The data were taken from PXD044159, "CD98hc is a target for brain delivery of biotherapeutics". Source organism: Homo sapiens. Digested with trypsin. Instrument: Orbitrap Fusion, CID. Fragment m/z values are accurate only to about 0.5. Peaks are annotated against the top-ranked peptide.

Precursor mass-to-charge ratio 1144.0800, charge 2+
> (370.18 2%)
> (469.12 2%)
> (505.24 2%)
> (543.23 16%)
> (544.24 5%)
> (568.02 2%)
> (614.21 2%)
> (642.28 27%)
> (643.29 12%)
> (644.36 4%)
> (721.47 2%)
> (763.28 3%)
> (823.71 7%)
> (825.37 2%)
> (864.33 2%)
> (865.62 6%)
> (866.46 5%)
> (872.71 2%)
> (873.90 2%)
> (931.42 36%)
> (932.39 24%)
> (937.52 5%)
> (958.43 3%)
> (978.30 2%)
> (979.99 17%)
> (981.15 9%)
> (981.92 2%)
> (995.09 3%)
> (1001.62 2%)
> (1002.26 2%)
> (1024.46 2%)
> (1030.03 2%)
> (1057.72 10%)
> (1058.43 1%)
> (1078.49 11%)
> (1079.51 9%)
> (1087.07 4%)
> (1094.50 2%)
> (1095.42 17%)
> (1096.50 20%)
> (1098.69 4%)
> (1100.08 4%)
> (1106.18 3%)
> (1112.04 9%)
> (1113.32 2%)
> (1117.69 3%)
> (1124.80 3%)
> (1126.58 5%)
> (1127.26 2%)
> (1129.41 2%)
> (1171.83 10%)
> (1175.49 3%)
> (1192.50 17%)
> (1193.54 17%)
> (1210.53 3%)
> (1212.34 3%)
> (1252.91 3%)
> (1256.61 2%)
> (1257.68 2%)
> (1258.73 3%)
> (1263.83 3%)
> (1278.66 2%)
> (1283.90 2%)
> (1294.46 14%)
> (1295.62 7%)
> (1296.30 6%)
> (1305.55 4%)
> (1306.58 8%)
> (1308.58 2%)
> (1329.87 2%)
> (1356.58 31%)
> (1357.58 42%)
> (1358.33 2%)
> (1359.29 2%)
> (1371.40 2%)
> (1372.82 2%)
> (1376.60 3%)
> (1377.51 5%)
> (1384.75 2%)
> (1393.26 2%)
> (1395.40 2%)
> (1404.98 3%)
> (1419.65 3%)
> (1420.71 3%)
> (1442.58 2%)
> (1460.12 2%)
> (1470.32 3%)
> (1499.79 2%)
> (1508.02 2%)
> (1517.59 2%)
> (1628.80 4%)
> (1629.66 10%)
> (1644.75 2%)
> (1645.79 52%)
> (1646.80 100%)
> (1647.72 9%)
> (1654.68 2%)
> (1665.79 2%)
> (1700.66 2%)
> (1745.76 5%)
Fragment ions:
| m/z | ion |
|---|---|
| 505.24 | y2 +EK(+229.16) |
| 763.28 | y4 +EE |
| 931.42 | y6 +PA |
| 1078.49 | y7 +F |
| 1192.50 | y8 +N |
| 1305.55 | y9 +I |
| 1419.65 | y10 +N |
| 1645.79 | y12 +PE |
| 1057.72 | y16++ |
| 543.23 | b4 |
| 642.28 | b5 +V |
| 1095.42 | b9 |
| 1356.58 | b11 +NF |
| 1175.49 | y8-NH3 |
| 1628.80 | y12-NH3 |
| 614.21 | a5 |
| 544.24 | b4 isotope |
| 643.29 | b5 isotope |
| 932.39 | y6 isotope |
| 1079.51 | y7 isotope |
| 1420.71 | y10 isotope |
Top hit: (+42.01)-MLQQVPENINFPAEEEK(+229.16)
Posterior probability: 99%
Monoisotopic mass: 2286.1405 Da; Intensity explained: 40%; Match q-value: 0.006; Protein: Isoleucine--tRNA ligase, cytoplasmic (IARS1, P41252); Location: 1-17; Protein's organism: Homo sapiens; Measured neutral mass: 2286.145 Da; Residues whose order the peaks leave open: L2-Q4, P6-E7, P12-A13, E16-K17